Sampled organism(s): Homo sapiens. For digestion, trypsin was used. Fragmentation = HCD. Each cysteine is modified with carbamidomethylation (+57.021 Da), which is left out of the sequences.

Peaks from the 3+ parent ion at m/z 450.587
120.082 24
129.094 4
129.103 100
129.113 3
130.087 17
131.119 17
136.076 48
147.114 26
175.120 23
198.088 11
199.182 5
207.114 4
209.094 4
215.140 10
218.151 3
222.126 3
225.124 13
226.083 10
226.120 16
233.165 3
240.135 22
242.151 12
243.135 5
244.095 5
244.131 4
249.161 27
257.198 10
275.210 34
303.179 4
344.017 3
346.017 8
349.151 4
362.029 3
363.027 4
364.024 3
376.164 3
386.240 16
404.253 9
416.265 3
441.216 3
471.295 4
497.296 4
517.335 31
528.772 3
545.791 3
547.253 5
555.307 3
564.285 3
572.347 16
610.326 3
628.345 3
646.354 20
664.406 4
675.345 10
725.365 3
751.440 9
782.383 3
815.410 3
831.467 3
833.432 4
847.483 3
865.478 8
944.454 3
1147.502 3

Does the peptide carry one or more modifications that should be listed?
Modifications to report: none.

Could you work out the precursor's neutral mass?
Mass (neutral) 1348.739 Da, computed as (m/z − 1.00728) × 3.

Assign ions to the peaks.
| m/z | ion |
|---|---|
| 129.103 | y1-H2O |
| 275.210 | y2 |
| 517.335 | y4 |
| 147.114 | y1 |
| 120.082 | F immonium |
| 130.087 | y1-NH3 |
| 386.240 | y3-H2O |
| 225.124 | b2-NH3 |
| 242.151 | b2 |
| 257.198 | y2-H2O |
| 404.253 | y3 |
| 751.440 | y6 |
| 865.478 | y7 |
| 349.151 | NSF internal |
| 497.296 | y8^2 |
| 664.406 | y5 |
| 610.326 | y10-NH3^2 |
| 815.410 | b7-H2O |

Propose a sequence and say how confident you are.
  LQDKNSFLEKK (prob. 99%)